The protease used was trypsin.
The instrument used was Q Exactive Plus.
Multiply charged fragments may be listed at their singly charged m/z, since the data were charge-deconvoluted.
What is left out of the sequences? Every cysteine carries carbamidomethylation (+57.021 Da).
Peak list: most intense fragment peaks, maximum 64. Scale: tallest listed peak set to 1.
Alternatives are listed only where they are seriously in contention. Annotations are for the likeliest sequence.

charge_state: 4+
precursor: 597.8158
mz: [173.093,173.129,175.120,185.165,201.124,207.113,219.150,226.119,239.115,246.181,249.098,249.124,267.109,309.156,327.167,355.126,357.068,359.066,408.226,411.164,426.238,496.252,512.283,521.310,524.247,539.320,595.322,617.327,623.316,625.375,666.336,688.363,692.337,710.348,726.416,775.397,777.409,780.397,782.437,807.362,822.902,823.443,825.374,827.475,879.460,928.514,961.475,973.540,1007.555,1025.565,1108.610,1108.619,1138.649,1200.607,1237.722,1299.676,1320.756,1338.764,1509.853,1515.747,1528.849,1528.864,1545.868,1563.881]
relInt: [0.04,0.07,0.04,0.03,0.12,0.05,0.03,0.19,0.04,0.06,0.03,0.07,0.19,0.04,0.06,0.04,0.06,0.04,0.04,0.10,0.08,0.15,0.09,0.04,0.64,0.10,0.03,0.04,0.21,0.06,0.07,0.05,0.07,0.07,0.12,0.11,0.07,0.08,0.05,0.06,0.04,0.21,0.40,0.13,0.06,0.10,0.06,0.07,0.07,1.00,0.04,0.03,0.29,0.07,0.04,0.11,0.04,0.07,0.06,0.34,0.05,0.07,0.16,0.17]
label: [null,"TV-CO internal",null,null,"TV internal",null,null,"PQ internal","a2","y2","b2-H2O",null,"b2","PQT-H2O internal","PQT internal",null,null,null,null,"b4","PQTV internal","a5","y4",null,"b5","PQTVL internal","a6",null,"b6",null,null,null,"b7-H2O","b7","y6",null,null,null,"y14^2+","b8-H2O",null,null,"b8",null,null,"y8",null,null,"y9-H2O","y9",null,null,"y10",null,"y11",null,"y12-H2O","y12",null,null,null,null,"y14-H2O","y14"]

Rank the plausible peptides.
* HESGIVSDPQTVLPTTTLHEVK, probability 0.99

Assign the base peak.
m/z 1025.565 is identified as y9, representing the last 9 residues (PTTTLHEVK), charge 1+.

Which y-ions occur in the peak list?
y2, y4, y6, y8, y9, y10, y11, y12 and y14.

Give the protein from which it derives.
Inosine-5'-monophosphate dehydrogenase (guaB, A0A330EP11), residues 89 to 110.